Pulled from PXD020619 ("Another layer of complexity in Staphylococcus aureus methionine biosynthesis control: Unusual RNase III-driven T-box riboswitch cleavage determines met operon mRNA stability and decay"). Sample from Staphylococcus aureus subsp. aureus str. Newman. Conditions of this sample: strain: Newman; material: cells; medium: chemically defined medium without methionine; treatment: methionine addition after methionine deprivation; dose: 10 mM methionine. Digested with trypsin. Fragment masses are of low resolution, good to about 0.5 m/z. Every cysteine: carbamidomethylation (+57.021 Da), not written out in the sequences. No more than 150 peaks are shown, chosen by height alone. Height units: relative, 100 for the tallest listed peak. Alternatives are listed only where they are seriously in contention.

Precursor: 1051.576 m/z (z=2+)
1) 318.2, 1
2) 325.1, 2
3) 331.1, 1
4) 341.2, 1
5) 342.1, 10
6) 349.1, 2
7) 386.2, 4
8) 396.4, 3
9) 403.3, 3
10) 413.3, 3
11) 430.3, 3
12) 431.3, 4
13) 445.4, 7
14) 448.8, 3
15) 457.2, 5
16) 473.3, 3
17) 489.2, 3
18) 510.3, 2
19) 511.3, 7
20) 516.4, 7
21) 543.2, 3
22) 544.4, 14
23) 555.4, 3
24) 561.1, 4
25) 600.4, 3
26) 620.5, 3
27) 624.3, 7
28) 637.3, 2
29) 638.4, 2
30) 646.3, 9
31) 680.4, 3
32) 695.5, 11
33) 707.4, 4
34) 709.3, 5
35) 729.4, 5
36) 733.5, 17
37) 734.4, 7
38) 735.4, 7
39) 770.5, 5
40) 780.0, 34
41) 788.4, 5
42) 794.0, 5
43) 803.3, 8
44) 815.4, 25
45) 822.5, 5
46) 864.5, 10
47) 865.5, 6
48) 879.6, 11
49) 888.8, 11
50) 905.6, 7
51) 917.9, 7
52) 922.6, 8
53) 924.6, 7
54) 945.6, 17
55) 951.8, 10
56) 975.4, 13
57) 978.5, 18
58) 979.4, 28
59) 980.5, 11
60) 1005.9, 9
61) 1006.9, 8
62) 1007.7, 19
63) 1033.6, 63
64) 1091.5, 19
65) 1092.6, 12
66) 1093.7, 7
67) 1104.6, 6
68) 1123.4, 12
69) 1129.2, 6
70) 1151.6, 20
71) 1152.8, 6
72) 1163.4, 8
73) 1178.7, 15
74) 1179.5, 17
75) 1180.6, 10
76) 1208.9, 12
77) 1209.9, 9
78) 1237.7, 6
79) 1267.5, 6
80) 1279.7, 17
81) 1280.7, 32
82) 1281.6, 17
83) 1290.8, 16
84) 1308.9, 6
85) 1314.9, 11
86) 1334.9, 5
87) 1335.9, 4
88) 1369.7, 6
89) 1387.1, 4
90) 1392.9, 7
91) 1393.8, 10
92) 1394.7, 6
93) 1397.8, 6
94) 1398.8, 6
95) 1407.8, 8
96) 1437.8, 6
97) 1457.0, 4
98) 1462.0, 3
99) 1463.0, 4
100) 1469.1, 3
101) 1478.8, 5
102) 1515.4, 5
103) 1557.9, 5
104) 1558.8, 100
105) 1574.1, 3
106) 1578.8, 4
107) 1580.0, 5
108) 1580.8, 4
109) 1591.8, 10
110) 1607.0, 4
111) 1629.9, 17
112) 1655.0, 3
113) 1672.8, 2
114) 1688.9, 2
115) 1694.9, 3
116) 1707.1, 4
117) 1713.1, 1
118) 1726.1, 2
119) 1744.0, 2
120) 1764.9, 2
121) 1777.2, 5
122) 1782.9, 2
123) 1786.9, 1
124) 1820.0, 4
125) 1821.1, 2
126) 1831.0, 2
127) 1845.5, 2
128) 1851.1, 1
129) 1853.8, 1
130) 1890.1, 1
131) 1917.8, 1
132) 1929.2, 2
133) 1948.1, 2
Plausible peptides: {"VLLFAPFYNDQVALDIQK(+8.01)": "secure"}
Calculated mass: 2101.1339 Da; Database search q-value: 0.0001; Observed mass: 2101.137 Da; Order not fixed by the main ion series: V1-L2, L3-F4, P6-F7, N9-D10, Q11-V12
Assignments: 1558.8 (y13) | 780.0 (y13++) | 1280.7 (a11) | 815.4 (y14++) | 1151.6 (y10) | 1629.9 (y14) | 945.6 (y16++) | 1290.8 (b11-H2O) | 544.4 (b5) | 695.5 (y6) | 1314.9 (y11) | 951.8 (b8) | 1591.8 (b14) | 922.6 (y8) | 1407.8 (b12) | 905.6 (y8-NH3) | 516.4 (a5) | 445.4 (a4) | 511.3 (y4) | 1152.8 (y10 iso1) | 770.5 (b7-H2O) | 788.4 (b7) | 1478.8 (b13) | 1707.1 (b15) | 1820.0 (b16) | 473.3 (b4) | 396.4 (y3) | 1821.1 (b16 iso1) | 1948.1 (b17) | 1890.1 (y16)